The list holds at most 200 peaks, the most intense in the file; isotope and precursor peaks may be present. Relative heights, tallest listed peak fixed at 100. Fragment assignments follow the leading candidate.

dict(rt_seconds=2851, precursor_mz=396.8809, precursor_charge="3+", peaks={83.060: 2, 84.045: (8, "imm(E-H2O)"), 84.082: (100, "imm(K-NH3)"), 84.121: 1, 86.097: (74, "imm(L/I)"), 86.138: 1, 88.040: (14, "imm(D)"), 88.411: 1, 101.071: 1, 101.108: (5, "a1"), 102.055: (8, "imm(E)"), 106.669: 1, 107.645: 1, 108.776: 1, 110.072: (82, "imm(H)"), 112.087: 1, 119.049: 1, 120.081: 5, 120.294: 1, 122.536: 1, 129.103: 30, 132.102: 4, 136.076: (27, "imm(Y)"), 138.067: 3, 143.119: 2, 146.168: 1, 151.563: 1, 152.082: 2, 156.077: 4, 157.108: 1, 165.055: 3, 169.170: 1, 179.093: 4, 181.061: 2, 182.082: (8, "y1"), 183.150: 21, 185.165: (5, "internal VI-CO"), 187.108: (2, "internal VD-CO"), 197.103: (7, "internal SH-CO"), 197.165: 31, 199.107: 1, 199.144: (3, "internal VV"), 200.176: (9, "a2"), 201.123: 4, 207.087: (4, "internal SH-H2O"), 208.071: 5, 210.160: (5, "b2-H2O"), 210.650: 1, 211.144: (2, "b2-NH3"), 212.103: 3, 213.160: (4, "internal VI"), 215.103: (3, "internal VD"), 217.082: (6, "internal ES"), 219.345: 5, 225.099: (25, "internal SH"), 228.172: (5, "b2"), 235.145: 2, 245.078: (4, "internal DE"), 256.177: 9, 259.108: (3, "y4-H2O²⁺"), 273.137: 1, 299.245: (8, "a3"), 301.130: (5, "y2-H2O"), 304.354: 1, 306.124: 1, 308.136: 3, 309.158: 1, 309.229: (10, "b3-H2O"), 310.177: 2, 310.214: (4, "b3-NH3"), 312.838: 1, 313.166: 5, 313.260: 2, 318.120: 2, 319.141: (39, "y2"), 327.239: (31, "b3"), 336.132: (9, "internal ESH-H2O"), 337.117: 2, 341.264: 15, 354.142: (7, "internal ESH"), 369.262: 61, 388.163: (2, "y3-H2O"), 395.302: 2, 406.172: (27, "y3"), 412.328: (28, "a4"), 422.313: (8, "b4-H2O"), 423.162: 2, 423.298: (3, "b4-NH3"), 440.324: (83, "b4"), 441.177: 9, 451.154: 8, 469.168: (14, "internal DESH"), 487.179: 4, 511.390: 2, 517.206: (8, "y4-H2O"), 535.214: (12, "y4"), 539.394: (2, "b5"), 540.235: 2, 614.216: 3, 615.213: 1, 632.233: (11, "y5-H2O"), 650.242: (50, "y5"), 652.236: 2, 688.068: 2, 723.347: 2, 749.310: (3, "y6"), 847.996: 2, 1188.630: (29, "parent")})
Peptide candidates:
- KVVIVDESHY: 99%
Modifications: none; Chemical formula: C54H85N13O17; Theoretical neutral mass: 1187.6186 Da; Error: +1.9 ppm; Intensity explained: 73%; Bond coverage: 8 of 9; Source protein: DNA annealing helicase and endonuclease ZRANB3 (ZRANB3, Q5FWF4); Protein's organism: Homo sapiens; Order taken from the database: K1-V2

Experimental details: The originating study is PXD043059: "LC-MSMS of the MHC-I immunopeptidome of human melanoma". The sample was obtained from Homo sapiens. The sample: extract: MHC class I immunoprecipitated peptides. These are peptides measured without any protease digest. Instrument | orbitrap.